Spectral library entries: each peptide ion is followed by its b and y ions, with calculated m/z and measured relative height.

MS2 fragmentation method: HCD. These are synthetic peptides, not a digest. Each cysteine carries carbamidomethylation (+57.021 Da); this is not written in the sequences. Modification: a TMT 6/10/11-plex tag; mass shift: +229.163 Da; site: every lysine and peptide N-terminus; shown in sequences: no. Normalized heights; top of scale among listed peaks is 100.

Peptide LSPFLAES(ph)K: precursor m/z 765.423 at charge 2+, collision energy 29
430.286 100 "b2"
376.276 80 "y1"
343.254 65 "b1"
787.492 23 "b5"
858.529 18 "b6"
1100.559 17 "y7"
674.407 16 "b4"
987.571 16 "b7"
543.274 11 "y2"
1187.591 11 "y8"

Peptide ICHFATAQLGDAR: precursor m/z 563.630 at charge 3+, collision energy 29
246.156 100 "y2"
429.728 87 "b5^2"
394.210 84 "b4^2"
640.344 75 "b3"
320.676 72 "b3^2"
831.432 60 "y8"
902.469 55 "y9"
579.800 48 "b8^2"
730.384 40 "y7"
531.289 38 "y5"
659.347 36 "y6"
418.204 34 "y4"
722.366 34 "b11^2"
480.252 31 "b6^2"
175.119 21 "y1"
515.771 20 "b7^2"
503.285 18 "b2"
636.342 14 "b9^2"
787.412 8 "b4"
858.449 7 "b5"
1049.537 7 "y10"
525.272 6 "y10^2"
416.220 5 "y8^2"
664.853 4 "b10^2"
330.177 3 "y6^2"

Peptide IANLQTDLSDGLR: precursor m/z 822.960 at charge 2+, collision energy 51
175.119 100 "y1"
345.224 89 "y3"
528.334 70 "b3"
343.254 63 "b1"
414.291 46 "b2"
641.418 13 "b4"
660.367 12 "y6"
288.203 5 "y2"
769.477 4 "b5"
460.251 3 "y4"
547.283 3 "y5"
985.552 3 "b7"

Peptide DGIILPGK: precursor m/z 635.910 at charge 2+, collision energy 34
530.350 100 "y3"
628.387 53 "b4"
741.471 43 "b5"
515.303 39 "b3"
643.434 32 "y4"
345.197 23 "b1"
756.518 16 "y5"
402.219 14 "b2"
376.276 11 "y1"
926.624 8 "y7"
433.297 4 "y2"
869.602 2 "y6"
895.545 1 "b7"

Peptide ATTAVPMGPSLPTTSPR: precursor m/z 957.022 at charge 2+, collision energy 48
503.303 100 "b3"
574.340 76 "b4"
301.207 70 "b1"
402.255 62 "b2"
673.408 28 "b5"
272.172 26 "y2"
175.119 21 "y1"
359.204 11 "y3"
658.352 11 "y6"
460.251 6 "y4"
1240.635 6 "y12"
1012.542 3 "y10"
561.299 2 "y5"
771.436 2 "y7"
901.501 2 "b7"
955.521 2 "y9"
1143.583 2 "y11"
858.468 1 "y8"
958.523 1 "b8"

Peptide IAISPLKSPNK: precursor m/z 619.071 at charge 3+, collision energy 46
414.291 100 "b2"
343.254 71 "b1"
587.371 62 "y3"
674.403 46 "y4"
527.375 43 "b3"
614.407 37 "b4"
376.276 31 "y1"
621.403 16 "y7^2"
490.319 11 "y2"
664.919 8 "y8^2"
591.405 6 "b7^2"
824.544 6 "b6"
756.979 5 "y10^2"
516.334 4 "y5^2"

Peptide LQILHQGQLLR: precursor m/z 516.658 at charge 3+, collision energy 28
586.367 100 "y5"
417.774 99 "b5^2"
426.246 88 "y7^2"
481.803 88 "b6^2"
584.397 83 "b3"
697.481 82 "b4"
714.426 80 "y6"
471.313 55 "b2"
851.485 38 "y7"
175.119 36 "y1"
574.343 20 "b8^2"
630.885 19 "b9^2"
482.788 15 "y8^2"
510.314 15 "b7^2"
834.540 11 "b5"
288.203 10 "y2"
401.287 8 "y3"
529.346 8 "y4"
343.254 7 "b1"
687.427 7 "b10^2"
357.716 6 "y6^2"
964.569 3 "y8"
539.330 2 "y9^2"
603.359 2 "y10^2"

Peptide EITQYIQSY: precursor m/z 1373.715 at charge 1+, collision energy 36
701.403 100 "b4"
359.213 78 "b1"
864.466 57 "b5"
573.345 53 "b3"
472.297 48 "b2"
977.551 13 "b6"
1105.609 4 "b7"
182.081 2 "y1"

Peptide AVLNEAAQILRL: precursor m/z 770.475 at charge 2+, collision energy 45
301.207 100 "b1"
400.276 61 "b2"
756.445 38 "b5"
627.403 32 "b4"
513.360 30 "b3"
827.482 26 "b6"
898.520 18 "b7"
288.203 15 "y2"
1027.589 14 "y9"
784.504 13 "y7"
401.287 10 "y3"
1026.578 9 "b8"
1140.674 7 "y10"
1239.742 5 "y11"
514.371 4 "y4"
713.467 3 "y6"
913.547 3 "y8"
642.430 2 "y5"
1252.746 2 "b10"

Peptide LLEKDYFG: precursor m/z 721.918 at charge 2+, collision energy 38
529.337 100 "b5^2"
343.254 27 "b1"
610.868 21 "b6^2"
585.381 14 "b3"
1100.583 14 "y7"
456.338 13 "b2"
684.402 11 "b7^2"
858.456 9 "y5"
471.823 6 "b4^2"
987.498 6 "y6"
223.108 2 "y2"

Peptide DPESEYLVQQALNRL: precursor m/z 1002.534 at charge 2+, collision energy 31
345.197 100 "b1"
1659.870 35 "y14"
1063.515 15 "b7"
936.986 14 "b14^2"
950.430 14 "b6"
842.484 13 "y7"
1162.583 13 "b8"
571.292 12 "b3"
941.553 11 "y8"
787.367 10 "b5"
1217.700 10 "y10"
1433.775 9 "y12"
1054.637 8 "y9"
714.426 6 "y6"
515.330 5 "y4"
402.246 4 "y3"
586.367 4 "y5"
658.325 4 "b4"

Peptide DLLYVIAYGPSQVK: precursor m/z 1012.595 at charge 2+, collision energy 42
571.365 100 "b3"
458.281 96 "b2"
345.197 93 "b1"
734.429 90 "b4"
376.276 57 "y1"
833.497 51 "b5"
475.344 26 "y2"
844.509 26 "y6"
946.581 18 "b6"
787.488 16 "y5"
1017.618 13 "b7"
1007.572 12 "y7"
603.403 7 "y3"
690.435 6 "y4"
1078.609 6 "y8"
1191.693 5 "y9"